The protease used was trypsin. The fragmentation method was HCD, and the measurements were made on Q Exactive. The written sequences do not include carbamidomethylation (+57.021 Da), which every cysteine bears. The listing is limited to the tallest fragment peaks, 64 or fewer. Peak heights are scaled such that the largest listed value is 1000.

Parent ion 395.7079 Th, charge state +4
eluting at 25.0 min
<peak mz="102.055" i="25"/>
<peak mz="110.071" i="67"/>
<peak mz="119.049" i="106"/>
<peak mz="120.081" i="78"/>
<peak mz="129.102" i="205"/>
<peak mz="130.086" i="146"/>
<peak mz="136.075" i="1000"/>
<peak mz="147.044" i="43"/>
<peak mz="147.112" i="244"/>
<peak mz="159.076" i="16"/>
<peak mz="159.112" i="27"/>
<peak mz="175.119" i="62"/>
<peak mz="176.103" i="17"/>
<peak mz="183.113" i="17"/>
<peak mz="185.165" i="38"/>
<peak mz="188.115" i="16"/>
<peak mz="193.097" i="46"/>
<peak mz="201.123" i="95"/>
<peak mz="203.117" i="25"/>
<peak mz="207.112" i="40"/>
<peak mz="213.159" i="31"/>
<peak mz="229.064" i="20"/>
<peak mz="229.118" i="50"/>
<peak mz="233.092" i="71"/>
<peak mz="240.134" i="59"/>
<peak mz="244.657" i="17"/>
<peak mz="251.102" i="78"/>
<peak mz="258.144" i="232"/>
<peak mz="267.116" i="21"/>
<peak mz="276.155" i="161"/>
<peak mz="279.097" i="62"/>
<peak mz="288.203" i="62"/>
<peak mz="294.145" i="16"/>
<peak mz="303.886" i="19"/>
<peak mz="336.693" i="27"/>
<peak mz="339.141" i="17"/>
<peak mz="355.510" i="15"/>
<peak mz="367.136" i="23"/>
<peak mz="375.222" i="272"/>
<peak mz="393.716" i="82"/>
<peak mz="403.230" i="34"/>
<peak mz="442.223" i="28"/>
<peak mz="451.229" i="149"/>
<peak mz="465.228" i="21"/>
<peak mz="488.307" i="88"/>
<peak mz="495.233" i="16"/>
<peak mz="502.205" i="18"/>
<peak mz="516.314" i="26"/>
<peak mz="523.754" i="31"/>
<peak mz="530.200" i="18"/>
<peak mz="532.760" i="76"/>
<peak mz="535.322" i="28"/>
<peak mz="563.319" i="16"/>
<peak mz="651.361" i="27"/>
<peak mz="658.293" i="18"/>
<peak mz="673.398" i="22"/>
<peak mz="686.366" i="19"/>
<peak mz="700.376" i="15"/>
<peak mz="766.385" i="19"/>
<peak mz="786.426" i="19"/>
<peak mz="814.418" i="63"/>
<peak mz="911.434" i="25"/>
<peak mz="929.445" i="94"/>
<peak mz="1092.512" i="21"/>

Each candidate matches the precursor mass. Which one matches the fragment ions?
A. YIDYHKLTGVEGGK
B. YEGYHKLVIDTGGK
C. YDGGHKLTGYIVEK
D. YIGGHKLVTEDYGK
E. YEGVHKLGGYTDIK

The answer is YDGGHKLTGYIVEK, option C.

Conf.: 99%
Ions assigned: immonium E (102.055), immonium H (110.071), y1-H2O (129.102), y1-NH3 (130.086), immonium Y (136.075), y1 (147.112), int(TG) (159.076), int(IV-CO) (185.165), y3++ (188.115), int(VE-CO) (201.123), int(IV) (213.159), int(VE) (229.118), y4++ (244.657), a2 (251.102), y2-H2O (258.144), y2 (276.155), b2 (279.097), int(DGGH) (367.136), y3 (375.222), b9++ (465.228), y4 (488.307), a5 (502.205), b5 (530.200), b6 (658.293), b9-H2O (911.434), b9 (929.445), b10 (1092.512)